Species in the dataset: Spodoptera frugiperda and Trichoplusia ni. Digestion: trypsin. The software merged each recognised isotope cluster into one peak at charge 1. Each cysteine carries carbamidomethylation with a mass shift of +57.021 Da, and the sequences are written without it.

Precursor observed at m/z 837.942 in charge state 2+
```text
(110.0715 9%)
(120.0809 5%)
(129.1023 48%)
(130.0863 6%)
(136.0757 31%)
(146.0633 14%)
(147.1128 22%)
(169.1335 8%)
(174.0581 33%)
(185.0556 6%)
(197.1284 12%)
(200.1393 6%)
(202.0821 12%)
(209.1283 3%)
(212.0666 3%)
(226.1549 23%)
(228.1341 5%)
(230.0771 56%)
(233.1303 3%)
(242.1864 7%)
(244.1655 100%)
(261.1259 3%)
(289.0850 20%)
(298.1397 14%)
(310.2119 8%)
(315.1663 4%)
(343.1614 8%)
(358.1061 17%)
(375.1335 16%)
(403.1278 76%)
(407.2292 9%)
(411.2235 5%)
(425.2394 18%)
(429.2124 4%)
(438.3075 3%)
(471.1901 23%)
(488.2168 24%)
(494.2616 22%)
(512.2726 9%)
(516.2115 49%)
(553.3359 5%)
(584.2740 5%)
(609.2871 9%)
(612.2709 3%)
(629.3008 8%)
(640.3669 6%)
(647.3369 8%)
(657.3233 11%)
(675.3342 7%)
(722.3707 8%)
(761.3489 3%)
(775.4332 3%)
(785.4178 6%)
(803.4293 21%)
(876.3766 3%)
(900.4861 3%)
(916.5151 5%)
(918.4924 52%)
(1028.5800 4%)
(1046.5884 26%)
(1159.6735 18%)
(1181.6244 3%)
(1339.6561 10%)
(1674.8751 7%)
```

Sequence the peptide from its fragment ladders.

For precursor m/z 837.942 and charge 2+: neutral mass 1673.869 Da.

y ions in order from the C-terminus, measured from water plus a proton (19.018):
y1 147.1128: +128.0950 = K
y2 244.1655: +97.0527 = P
y3 407.2292: +163.0637 = Y
y4 494.2616: +87.0324 = S
y5 609.2871: +115.0255 = D
y6 722.3707: +113.0836 = L/I
y8 918.4924: +196.1217 = a gap that fits P + V (order open)
y9 1046.5884: +128.0960 = K
y10 1159.6735: +113.0851 = L/I
Gap from the last y ion to MH+: 515.20 = a gap, left open

b ladder from the N-terminus, baseline proton = 1.007:
b1 174.0581: +173.0508 = M with the terminal +42.01
b2 289.0850: +115.0269 = D
b3 403.1278: +114.0428 = N
b4 516.2115: +113.0837 = L/I
b5 629.3008: +113.0893 = L/I
b? 1181.6244: +552.3236 = a gap, left open

Together the steps give [Acetyl]-MDNLLK(196.1217 Da)LDSYPK, with each open stretch written as its mass. Leu and Ile weigh the same, so both are written L.

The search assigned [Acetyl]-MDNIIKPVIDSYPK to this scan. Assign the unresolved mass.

196.1217 Da is PV, whose residues add up to 196.121.
Calculated mass 1673.870 Da; observed 1673.869 Da.

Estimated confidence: high, 99%
Fragment ions: 244.1655: y2, 403.1278: b3, 230.0771: internal DN, 918.4924: y8, 516.2115: b4, 129.1023: y1-H2O, 174.0581: b1, 136.0757: imm(Y), 1046.5884: y9, 488.2168: a4, 226.1549: y2-H2O, 147.1128: y1, 494.2616: y4, 803.4293: y7-H2O, 289.0850: b2, 425.2394: internal PVID, 1159.6735: y10, 375.1335: a3, 146.0633: a1, 202.0821: internal DN-CO, 197.1284: internal PV, 609.2871: y5, 512.2726: internal PVIDS, 407.2292: y3, 629.3008: b5, 722.3707: y6, 310.2119: internal PVI, 169.1335: internal PV-CO, 343.1614: internal DNI, 242.1864: internal IK, 1674.8751: precursor, 675.3342: internal PVIDSY, 200.1393: internal NI-CO, 130.0863: y1-NH3, 411.2235: y7^2, 228.1341: internal NI, 1028.5800: y9-H2O, 438.3075: internal IKPV, 612.2709: b5-NH3, 900.4861: y8-H2O, 1181.6244: b10